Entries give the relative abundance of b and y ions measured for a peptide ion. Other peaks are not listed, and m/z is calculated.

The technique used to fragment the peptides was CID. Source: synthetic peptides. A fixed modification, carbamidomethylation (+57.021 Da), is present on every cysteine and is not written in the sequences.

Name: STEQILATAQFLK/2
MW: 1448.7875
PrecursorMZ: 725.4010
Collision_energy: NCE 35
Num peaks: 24
260.197 4 y(2)
318.130 2 b(3)
354.208 1 y(6)++
407.265 22 y(3)
446.188 10 b(4)
446.269 10 y(8)++
535.324 36 y(4)
559.272 38 b(5)
566.840 3 y(10)++
606.361 42 y(5)
631.361 10 y(11)++
672.356 42 b(6)
707.409 86 y(6)
743.393 22 b(7)
778.446 90 y(7)
844.441 19 b(8)
891.530 100 y(8)
915.478 17 b(9)
1004.614 21 y(9)
1043.537 11 b(10)
1132.672 8 y(10)
1190.605 7 b(11)
1261.715 2 y(11)
1303.689 17 b(12)

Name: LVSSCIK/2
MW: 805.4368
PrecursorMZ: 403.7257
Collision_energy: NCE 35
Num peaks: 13
147.113 1 y(1)
213.160 28 b(2)
254.133 1 y(4)++
297.649 1 y(5)++
300.192 1 b(3)
347.184 1 y(6)++
387.224 1 b(4)
420.228 1 y(3)
507.260 2 y(4)
547.254 1 b(5)
594.292 100 y(5)
660.339 1 b(6)
693.360 2 y(6)

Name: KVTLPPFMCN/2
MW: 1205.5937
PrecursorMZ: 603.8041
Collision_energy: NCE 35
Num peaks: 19
228.171 2 b(2)
270.181 1 b(5)++
293.091 4 y(2)
329.218 2 b(3)
392.242 1 b(7)++
424.132 12 y(3)
442.302 69 b(4)
537.777 11 b(9)++
539.355 5 b(5)
571.200 3 y(4)
636.408 1 b(6)
668.253 3 y(5)
765.306 100 y(6)
783.476 24 b(7)
878.390 5 y(7)
914.517 8 b(8)
979.438 2 y(8)
1074.547 4 b(9)
1078.506 3 y(9)

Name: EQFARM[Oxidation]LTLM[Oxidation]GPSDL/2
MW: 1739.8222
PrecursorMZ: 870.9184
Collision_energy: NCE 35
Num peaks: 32
258.108 1 b(2)
334.161 1 y(3)
405.177 1 b(3)
431.214 15 y(4)
476.214 1 b(4)
488.235 53 y(5)
497.245 1 b(8)++
627.305 2 b(10)++
632.315 6 b(5)
633.315 2 y(11)++
635.271 88 y(6)
655.815 1 b(11)++
668.834 1 y(12)++
704.342 1 b(12)++
742.368 13 y(13)++
748.355 56 y(7)
779.350 7 b(6)
805.371 45 b(14)++
806.397 3 y(14)++
849.402 44 y(8)
892.435 38 b(7)
962.486 6 y(9)
993.482 41 b(8)
1106.566 100 b(9)
1109.522 6 y(10)
1253.602 83 b(10)
1265.623 8 y(11)
1310.623 18 b(11)
1336.660 5 y(12)
1483.728 4 y(13)
1494.708 1 b(13)
1611.787 1 y(14)

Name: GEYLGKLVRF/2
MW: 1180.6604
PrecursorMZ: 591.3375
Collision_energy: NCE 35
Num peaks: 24
166.086 1 y(1)
187.071 3 b(2)
322.187 9 y(2)
331.721 1 y(5)++
350.135 30 b(3)
360.232 5 y(6)++
381.213 1 b(7)++
416.774 16 y(7)++
421.256 14 y(3)
430.747 1 b(8)++
463.219 5 b(4)
498.305 81 y(8)++
508.798 31 b(9)++
520.240 4 b(5)
534.340 37 y(4)
562.827 2 y(9)++
648.335 2 b(6)
662.435 18 y(5)
719.456 100 y(6)
761.419 6 b(7)
832.540 24 y(7)
860.488 5 b(8)
995.604 7 y(8)
1016.589 1 b(9)

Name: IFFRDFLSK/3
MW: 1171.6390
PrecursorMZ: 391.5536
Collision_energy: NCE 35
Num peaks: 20
147.113 4 y(1)
174.118 1 y(3)++
234.145 34 y(2)
247.652 4 y(4)++
261.160 100 b(2)
282.668 7 b(4)++
305.166 1 y(5)++
340.182 8 b(5)++
347.229 13 y(3)
383.216 19 y(6)++
408.228 2 b(3)
470.258 3 b(7)++
494.297 14 y(4)
513.774 4 b(8)++
564.329 1 b(4)
609.324 4 y(5)
679.356 5 b(5)
765.425 1 y(6)
826.425 4 b(6)
939.509 1 b(7)

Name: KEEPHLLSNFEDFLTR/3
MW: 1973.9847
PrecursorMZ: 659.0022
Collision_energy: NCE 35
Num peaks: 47
194.097 1 b(3)++
195.129 1 y(3)++
242.624 1 b(4)++
258.145 3 b(2)
276.167 11 y(2)
311.153 26 b(5)++
326.177 2 y(5)++
367.695 48 b(6)++
387.187 19 b(3)
389.251 17 y(3)
424.237 44 b(7)++
464.232 8 y(7)++
467.753 24 b(8)++
484.240 5 b(4)
521.254 7 y(8)++
524.775 34 b(9)++
536.319 50 y(4)
564.770 8 y(9)++
598.309 65 b(10)++
621.299 67 b(5)
621.312 67 y(10)++
651.346 70 y(5)
662.830 2 b(11)++
677.854 8 y(11)++
720.344 39 b(12)++
734.383 32 b(6)
746.383 18 y(12)++
780.389 84 y(6)
793.878 11 b(13)++
794.910 100 y(13)++
847.467 19 b(7)
850.420 29 b(14)++
859.431 11 y(14)++
900.944 5 b(15)++
923.952 60 y(15)++
927.457 48 y(7)
934.499 8 b(8)
1041.500 32 y(8)
1048.542 7 b(9)
1128.532 69 y(9)
1195.611 1 b(10)
1241.616 20 y(10)
1324.653 1 b(11)
1354.700 4 y(11)
1439.680 1 b(12)
1491.759 1 y(12)
1588.812 1 y(13)